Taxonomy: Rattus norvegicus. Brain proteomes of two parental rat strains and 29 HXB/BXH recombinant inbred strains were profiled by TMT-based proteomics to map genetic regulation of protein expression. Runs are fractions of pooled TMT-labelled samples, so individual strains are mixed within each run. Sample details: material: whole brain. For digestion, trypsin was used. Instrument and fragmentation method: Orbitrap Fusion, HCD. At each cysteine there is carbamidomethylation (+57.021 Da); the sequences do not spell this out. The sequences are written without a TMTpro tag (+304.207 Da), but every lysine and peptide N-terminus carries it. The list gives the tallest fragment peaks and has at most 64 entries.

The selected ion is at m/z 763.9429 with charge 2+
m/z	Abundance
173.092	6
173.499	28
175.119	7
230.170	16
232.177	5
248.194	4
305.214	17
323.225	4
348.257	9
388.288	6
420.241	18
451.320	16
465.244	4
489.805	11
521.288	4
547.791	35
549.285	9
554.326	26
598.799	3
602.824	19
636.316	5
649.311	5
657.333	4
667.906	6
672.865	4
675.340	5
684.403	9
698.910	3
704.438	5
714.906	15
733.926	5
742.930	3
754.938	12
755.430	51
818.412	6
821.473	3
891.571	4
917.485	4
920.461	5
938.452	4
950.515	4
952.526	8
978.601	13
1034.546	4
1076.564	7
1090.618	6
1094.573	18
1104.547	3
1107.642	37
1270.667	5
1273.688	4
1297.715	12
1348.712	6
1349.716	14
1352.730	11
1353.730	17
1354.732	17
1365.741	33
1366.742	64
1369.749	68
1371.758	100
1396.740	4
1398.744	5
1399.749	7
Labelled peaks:
305.214 whole tag
420.241 b(1)
451.320 y(1)
489.805 y(6)++
521.288 a(2)
549.285 b(2)
554.326 y(7)++
636.316 b(3)
704.438 y(3)-NH3
754.938 prec-H2O++
755.430 prec-NH3++
891.571 y(5)
920.461 b(6)
978.601 y(6)
1076.564 b(7)
1090.618 y(7)-NH3
1107.642 y(7)
Top candidate: DESGLNRK (confidence 95%)
Monoisotopic mass: 1525.8710 Da
Precursor mass error: +0.2 ppm
Explained intensity: 28%
Backbone bonds with an ion: 5 of 7
Precursor neutral mass: 1525.871 Da
Residues the ladder does not order: G4-N6